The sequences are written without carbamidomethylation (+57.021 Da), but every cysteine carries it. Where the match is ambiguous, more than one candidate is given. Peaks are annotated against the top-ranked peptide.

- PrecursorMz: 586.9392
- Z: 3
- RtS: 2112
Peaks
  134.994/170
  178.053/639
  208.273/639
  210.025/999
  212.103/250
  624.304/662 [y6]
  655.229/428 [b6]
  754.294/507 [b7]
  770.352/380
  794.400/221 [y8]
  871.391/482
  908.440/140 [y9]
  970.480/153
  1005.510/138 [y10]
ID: HGDTDEVPNAVGTFGSR
Probability correct: 90%
Formula: C73H111N23O28; Precursor error: -0.6 ppm; Intensity explained: 36%; Bonds covered: 5 of 16; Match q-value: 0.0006; Taxon: Amycolatopsis mediterranei; Neutral mass: 1757.796 Da; Order taken from the database: H1-E6, A10-V11, G12-R17

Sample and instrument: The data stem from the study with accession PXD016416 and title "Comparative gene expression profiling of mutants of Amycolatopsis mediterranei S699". Species sampled: Amycolatopsis mediterranei S699. Sample conditions: material: cells. Digest: trypsin. The spectra were recorded on Q Exactive.